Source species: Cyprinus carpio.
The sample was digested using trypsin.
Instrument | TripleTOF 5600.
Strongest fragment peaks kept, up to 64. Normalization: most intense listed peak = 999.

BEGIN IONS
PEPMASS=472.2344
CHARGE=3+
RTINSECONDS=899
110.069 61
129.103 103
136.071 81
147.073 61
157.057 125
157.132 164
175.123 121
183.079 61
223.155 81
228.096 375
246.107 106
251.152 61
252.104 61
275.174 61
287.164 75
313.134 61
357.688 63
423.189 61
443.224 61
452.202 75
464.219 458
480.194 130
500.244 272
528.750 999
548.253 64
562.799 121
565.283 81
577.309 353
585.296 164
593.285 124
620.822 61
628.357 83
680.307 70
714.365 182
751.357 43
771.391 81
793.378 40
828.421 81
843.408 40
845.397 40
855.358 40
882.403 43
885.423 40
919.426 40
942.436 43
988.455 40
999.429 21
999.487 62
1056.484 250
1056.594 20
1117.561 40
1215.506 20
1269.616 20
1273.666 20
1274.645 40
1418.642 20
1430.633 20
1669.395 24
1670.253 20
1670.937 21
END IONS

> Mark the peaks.
y12^2 528.750, b3-H2O 228.096, y5 577.309, y11^2 500.244, y12 1056.484, y6 714.365, y13^2 585.296, b3 246.107, y7 771.391, y8 828.421, y6^2 357.688, y11 999.487, immonium H 110.069, y9^2 443.224, y14^2 620.822, y9 885.423

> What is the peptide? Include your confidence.
SSAIGGGGGGHISAMR
Assignment confidence: confident
Close rivals: nothing close

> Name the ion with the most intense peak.
What appears at m/z 528.750 is y12^2, namely the last 12 residues (GGGGGGHISAMR), charge 2+.

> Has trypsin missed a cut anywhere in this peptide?
No missed sites.

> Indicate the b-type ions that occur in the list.
b3.

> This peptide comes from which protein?
Keratin 15 (LOC109051528, A0A8C2KGD9), residues 32 to 47.